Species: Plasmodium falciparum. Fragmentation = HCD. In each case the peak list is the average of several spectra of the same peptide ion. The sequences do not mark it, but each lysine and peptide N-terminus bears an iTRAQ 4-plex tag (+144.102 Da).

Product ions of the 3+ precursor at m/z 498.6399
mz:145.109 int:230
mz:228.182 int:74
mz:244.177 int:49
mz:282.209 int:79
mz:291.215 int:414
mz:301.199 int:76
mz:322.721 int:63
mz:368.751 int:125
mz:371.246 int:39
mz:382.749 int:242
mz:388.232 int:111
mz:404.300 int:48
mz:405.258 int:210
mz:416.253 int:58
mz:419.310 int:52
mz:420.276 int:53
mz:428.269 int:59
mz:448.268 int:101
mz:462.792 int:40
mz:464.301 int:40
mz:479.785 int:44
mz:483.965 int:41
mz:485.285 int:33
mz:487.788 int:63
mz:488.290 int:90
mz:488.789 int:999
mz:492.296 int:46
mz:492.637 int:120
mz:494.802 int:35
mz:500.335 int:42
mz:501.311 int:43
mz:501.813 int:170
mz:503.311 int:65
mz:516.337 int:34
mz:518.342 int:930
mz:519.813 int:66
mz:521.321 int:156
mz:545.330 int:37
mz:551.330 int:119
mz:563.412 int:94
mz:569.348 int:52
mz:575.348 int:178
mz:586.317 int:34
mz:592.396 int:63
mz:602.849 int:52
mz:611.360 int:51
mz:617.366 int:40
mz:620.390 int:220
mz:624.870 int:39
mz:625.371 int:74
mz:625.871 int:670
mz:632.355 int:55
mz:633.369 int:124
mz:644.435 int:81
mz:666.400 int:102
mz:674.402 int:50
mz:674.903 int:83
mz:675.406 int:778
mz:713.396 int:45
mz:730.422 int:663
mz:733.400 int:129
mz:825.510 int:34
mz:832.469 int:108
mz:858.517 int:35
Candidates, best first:
* VTFKPDLNK (99%)
Elemental formula: C61[13C]9H116N15[15N]3O17 | Theoretical neutral mass: 1492.8979 Da
Matched peaks: b_6^2+ (488.789) | y_3 (518.342) | y_8^2+ (625.871) | y_5 (730.422) | y_1 (291.215) | b_4^2+ (382.749) | tag ion (145.109) | y_2 (405.258) | y_7^2+ (575.348) | y_6^2+ (501.813) | internal TFK (521.321) | y_4 (633.369) | precursor-18^3+ (492.637) | y_2-17 (388.232) | internal TFK-18 (503.311) | internal FKPD (632.355) | internal FK (420.276) | b_1 (244.177) | b_3 (492.296) | y_5-17 (713.396) | b_6-18^2+ (479.785) | y_3-17 (501.311) | y_3-18 (500.335) | a_3 (464.301) | b_7^2+ (545.330) | internal KPD (485.285)